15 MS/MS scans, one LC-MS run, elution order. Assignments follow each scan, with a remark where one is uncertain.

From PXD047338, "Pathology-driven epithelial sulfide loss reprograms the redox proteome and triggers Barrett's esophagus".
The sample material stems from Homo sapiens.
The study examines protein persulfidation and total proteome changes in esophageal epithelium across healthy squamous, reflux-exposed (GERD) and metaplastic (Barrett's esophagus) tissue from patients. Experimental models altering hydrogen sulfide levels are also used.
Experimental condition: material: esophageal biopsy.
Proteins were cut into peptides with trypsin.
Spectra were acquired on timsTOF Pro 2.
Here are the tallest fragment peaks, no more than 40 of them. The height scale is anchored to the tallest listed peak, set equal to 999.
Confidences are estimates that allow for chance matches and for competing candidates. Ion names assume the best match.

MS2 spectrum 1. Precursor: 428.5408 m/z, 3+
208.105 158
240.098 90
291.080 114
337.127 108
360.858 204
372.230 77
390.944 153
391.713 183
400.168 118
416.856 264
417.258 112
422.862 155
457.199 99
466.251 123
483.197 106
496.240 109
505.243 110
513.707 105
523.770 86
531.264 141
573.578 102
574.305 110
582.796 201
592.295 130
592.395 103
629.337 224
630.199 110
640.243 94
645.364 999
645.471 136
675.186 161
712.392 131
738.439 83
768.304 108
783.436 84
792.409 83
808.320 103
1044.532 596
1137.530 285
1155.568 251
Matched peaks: 240.10 (b2), 391.71 (y6^2), 417.26 (y3), 422.86 (precursor-NH3^3), 645.36 (y5), 768.30 (b6), 1044.53 (y8), 1155.57 (y9-NH3)
Candidate: [Gln->pyro-Glu]-QQDFHEVNKR
Conf.: 95%
Next best: -

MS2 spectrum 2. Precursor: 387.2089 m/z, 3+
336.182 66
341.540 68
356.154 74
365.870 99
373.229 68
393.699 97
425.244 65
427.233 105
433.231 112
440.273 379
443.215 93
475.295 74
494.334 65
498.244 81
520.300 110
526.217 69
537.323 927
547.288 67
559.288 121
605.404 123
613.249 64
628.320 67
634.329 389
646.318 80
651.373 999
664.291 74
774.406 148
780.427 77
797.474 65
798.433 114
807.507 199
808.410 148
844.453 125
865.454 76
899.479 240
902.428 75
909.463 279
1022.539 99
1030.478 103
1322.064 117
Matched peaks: 365.87 (precursor-CH4SO^3), 440.27 (y3), 520.30 (y4-NH3), 537.32 (y4), 559.29 (b5-CH4SO), 798.43 (y6), 899.48 (y7)
Candidate: M[Oxidation]LTFNPHKR
Conf.: 99%
Next best: -

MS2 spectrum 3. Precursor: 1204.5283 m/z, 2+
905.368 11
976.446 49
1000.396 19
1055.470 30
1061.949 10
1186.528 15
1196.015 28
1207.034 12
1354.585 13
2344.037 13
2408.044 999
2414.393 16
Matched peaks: 1055.47 (y10), 1196.02 (precursor-NH3^2), 2408.04 (precursor)
Candidate: SSLSGQSSM[Oxidation]SGQTVSTTDSSTSNR
Conf.: 60%
Next best: -

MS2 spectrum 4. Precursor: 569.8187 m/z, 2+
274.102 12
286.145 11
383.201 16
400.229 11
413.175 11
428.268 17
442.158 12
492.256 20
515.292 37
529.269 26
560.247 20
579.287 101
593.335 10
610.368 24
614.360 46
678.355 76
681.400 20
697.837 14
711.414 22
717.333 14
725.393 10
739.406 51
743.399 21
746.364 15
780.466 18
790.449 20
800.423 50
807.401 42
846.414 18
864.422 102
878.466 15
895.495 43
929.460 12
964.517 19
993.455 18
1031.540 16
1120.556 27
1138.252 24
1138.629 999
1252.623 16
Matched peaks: 383.20 (y3-NH3), 400.23 (y3), 529.27 (b5), 593.34 (y5-NH3), 610.37 (y5), 681.40 (y6), 711.41 (a7), 739.41 (b7), 780.47 (y7), 878.47 (y8-NH3), 895.50 (y8), 964.52 (b9), 1138.63 (precursor)
Candidate: SRDVAPLPQR
Conf.: 90%
Next best: -
Likely interfering peptide: SGEGEVSGLM[Oxidation]R, 2+, precursor 569.26. Ions: 274.10 (b3), 492.26 (y4), 579.29 (y5), 678.36 (y6), 807.40 (y7), 864.42 (y8), 993.46 (y9)

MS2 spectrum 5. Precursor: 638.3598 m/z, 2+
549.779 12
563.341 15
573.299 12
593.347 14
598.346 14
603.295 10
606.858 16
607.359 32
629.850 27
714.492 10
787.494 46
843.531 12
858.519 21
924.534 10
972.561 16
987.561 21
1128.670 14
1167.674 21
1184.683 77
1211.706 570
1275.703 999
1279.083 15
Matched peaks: 629.85 (precursor-NH3^2), 714.49 (y6), 843.53 (y7), 972.56 (y8), 1128.67 (y9), 1275.70 (precursor)
Candidate: M[Oxidation]REEVITLIR
Conf.: 90%
Next best: -

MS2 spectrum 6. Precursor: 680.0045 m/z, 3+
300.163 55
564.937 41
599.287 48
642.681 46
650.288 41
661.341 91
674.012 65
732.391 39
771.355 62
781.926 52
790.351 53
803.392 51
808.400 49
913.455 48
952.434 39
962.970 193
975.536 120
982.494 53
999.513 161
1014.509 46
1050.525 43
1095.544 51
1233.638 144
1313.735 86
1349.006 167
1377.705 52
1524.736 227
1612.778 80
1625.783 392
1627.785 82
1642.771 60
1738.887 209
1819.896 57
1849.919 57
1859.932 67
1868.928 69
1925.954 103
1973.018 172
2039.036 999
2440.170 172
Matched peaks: 300.16 (y7-H2O^2), 674.01 (precursor-H2O^3), 771.36 (b7-H2O), 803.39 (y9), 962.97 (y19^2), 982.49 (y11-NH3), 999.51 (y11), 1377.71 (y14), 1524.74 (y15), 1625.78 (y16), 1738.89 (y17), 1849.92 (y18-H2O)
Candidate: LGELTM[Oxidation]QLHPVADSSPAGAK
Conf.: 90%
Next best: -

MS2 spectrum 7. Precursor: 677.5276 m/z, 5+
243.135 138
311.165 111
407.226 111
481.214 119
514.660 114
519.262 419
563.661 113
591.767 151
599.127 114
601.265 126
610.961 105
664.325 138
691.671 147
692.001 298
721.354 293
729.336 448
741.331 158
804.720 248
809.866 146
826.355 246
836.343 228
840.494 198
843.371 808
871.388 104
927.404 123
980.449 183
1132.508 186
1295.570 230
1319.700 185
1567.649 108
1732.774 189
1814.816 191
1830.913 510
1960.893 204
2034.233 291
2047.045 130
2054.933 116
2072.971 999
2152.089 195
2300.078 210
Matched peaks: 591.77 (b10-NH3^2), 601.27 (b5), 664.33 (y7), 721.35 (y8), 729.34 (b6), 826.36 (b7-NH3), 843.37 (b7), 2054.93 (y20-NH3), 2072.97 (b18-H2O)
Candidate: NTNRDQNLENLIEVNSHVSENKNGSSNTGAK
Conf.: 60%
Next best: -

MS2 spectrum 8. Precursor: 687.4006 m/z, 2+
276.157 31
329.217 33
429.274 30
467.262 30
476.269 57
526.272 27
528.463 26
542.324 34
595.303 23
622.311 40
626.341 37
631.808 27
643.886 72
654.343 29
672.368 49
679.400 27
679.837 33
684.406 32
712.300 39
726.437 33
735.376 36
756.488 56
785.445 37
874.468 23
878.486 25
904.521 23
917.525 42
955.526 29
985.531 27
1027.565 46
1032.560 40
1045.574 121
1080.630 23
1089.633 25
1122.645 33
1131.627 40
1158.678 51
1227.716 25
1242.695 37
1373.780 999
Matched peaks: 276.16 (y2), 329.22 (b3), 476.27 (y4), 643.89 (y11^2), 672.37 (b6), 785.45 (b7), 917.53 (y8), 1027.57 (y9-H2O), 1045.57 (y9), 1080.63 (b10-H2O), 1158.68 (y10), 1227.72 (b11)
Candidate: SKLQSQLLSLEK
Conf.: 99%
Next best: -

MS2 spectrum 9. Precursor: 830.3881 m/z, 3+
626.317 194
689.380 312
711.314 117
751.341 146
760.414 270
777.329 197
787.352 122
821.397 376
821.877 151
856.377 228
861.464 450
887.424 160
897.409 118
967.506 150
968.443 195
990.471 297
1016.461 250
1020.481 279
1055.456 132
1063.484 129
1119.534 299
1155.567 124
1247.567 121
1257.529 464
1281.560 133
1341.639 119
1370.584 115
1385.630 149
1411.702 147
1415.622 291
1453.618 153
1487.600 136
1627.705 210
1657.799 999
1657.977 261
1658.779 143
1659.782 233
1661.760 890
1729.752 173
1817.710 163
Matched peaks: 689.38 (y7), 760.41 (y8), 821.40 (b7), 856.38 (b15-H2O^2), 861.46 (y9), 968.44 (b8), 1020.48 (y19^2), 1055.46 (b9), 1119.53 (y11), 1257.53 (b11), 1729.75 (b15)
Candidate: SFSKEELM[Oxidation]SSDLEETAGSTSIPK
Conf.: 90%
Next best: -

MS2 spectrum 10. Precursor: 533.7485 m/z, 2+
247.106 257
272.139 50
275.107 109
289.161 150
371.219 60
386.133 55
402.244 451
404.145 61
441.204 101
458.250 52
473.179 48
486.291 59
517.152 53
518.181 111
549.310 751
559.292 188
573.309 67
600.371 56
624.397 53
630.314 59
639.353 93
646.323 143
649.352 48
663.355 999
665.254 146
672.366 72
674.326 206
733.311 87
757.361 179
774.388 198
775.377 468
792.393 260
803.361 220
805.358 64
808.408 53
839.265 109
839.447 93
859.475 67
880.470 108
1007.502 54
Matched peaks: 247.11 (a2), 272.14 (y2-NH3), 275.11 (b2), 289.16 (y2), 386.13 (b3-H2O), 402.24 (y3), 404.15 (b3), 518.18 (b4), 549.31 (y4), 646.32 (y5-NH3), 663.36 (y5), 665.25 (b5), 774.39 (y6-H2O), 775.38 (y6-NH3), 792.39 (y6)
Candidate: [Gln->pyro-Glu]-QYENFINR
Conf.: 99%
Next best: -

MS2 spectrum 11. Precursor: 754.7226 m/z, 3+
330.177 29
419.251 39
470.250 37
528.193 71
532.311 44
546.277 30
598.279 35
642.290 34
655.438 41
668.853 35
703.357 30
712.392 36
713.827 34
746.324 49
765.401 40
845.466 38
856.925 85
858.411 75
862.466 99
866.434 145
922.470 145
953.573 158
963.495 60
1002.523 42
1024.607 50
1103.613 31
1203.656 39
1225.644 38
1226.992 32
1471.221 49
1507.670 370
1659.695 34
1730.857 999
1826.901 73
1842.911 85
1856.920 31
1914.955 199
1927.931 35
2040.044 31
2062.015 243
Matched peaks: 330.18 (b3-H2O), 528.19 (internal-PDDAE), 532.31 (b5), 856.93 (y16-H2O^2), 922.47 (y17^2), 1203.66 (y11), 1730.86 (y16), 1826.90 (y17-NH3), 1914.96 (y18), 2062.02 (y19)
Candidate: VTFALPDDAETEDTGVLNVKK
Conf.: 90%
Next best: -

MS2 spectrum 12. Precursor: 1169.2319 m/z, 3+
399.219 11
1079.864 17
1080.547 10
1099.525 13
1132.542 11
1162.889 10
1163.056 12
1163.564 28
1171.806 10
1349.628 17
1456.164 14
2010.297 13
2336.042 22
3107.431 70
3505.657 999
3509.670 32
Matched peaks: 399.22 (b4), 1099.53 (y20^2), 1163.56 (precursor-NH3^3), 1349.63 (y25^2), 1456.16 (y27^2), 2336.04 (b23-NH3), 3107.43 (y29), 3505.66 (precursor)
Candidate: GLVEPVNVVDNGDGTHTVTYTPSQEGPYM[Oxidation]VSVK
Conf.: 60%
Next best: -

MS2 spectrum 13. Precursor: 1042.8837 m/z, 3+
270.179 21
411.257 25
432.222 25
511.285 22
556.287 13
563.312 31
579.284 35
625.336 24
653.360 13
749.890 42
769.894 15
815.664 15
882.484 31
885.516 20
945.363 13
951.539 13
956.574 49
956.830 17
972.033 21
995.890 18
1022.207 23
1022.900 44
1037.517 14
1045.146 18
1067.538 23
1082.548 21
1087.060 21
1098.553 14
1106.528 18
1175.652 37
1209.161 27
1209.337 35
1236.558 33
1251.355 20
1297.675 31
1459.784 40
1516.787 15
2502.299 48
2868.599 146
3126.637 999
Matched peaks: 563.31 (y5), 625.34 (b5), 882.48 (b8), 885.52 (y8), 956.57 (y9), 1098.55 (b10), 1459.78 (y13), 1516.79 (y14), 2502.30 (y24), 3126.64 (precursor)
Candidate: LFNHLSAVSESIQALGWVAM[Oxidation]APKPGPYVK
Conf.: 90%
Next best: -

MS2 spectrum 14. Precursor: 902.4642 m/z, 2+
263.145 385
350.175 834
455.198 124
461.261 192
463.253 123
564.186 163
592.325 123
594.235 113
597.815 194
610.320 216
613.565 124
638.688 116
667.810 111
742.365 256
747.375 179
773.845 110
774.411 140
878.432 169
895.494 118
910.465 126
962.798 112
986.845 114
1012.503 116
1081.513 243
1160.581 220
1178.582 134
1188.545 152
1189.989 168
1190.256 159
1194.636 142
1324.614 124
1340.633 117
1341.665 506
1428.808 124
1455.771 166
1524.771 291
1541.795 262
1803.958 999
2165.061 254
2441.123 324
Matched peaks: 350.18 (b3), 463.25 (b4), 597.82 (y10^2), 1194.64 (y10), 1341.67 (y11)
Candidate: SVYLM[Oxidation]KDKEVFDVSK
Conf.: 60%
Next best: -

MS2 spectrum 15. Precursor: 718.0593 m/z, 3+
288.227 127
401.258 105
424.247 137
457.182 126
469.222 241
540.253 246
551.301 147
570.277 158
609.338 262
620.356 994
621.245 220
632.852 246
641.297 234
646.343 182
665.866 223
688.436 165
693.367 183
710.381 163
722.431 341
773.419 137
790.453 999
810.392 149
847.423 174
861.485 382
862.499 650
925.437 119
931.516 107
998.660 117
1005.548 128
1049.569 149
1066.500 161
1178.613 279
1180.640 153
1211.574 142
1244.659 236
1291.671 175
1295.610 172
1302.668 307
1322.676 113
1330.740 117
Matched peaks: 609.34 (b5), 620.36 (y5), 646.34 (b11^2), 722.43 (b6), 773.42 (y7-NH3), 790.45 (y7), 861.49 (y8), 1049.57 (b9), 1178.61 (b10), 1291.67 (b11)
Candidate: GKFIYITPEELAAVANFIR
Conf.: 90%
Next best: -